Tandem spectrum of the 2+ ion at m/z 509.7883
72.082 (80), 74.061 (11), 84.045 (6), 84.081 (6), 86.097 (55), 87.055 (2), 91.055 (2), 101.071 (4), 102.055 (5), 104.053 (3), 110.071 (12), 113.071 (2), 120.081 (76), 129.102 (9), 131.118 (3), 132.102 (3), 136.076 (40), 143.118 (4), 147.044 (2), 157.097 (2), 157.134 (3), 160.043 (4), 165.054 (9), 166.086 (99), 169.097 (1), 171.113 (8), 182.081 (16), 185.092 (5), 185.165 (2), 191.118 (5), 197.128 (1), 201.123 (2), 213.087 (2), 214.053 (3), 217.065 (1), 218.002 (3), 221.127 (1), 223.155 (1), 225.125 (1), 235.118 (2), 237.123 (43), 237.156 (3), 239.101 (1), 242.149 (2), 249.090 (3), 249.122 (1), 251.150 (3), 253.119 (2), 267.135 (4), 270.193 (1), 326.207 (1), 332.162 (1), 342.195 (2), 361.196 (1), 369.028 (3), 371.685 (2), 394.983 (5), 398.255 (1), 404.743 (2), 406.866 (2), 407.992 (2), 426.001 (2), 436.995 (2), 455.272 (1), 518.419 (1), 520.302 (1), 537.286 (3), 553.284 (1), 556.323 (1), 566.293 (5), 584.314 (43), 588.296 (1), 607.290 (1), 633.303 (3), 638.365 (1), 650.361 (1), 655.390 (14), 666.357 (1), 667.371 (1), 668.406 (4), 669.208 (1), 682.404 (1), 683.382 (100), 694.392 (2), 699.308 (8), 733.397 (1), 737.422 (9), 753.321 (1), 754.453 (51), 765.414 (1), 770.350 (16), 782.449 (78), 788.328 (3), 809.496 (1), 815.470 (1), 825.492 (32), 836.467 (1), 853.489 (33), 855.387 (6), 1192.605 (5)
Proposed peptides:
* RLQGEVVAF - 99%
PTMs: none
Monoisotopic mass: 1017.5607 Da
Share of listed intensity explained: 73%
Bond coverage: 7 of 8
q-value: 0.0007
From protein: Protein LSM12 (LSM12, Q3MHD2)
Residues: 24-32
Taxon: Homo sapiens
Measured neutral mass: 1017.562 Da
Order taken from the database: R1-L2
Labelled peaks: y_1 = 166.086, y_2 = 237.123, b_2 = 270.193, b_3 = 398.255, b_4 = 455.272, b_5 = 584.314, b_6 = 683.382, b_6^2 = 342.195, b_7 = 782.449, b_8 = 853.489, b_6-17 = 666.357, b_8-17 = 836.467, a_5 = 556.323, a_6 = 655.390, a_7 = 754.453, a_8 = 825.492, int(VA-28) = 143.118, int(VA) = 171.113, int(LQ) = 242.149, imm V = 72.082, imm E-18 = 84.045, imm L/I = 86.097, imm Q = 101.071, imm E = 102.055, imm F = 120.081

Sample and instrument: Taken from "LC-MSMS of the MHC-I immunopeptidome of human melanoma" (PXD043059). The sample is from Homo sapiens. Recorded for this sample: extract: MHC class I immunoprecipitated peptides. The peptides were measured without protease digestion. Instrument: orbitrap.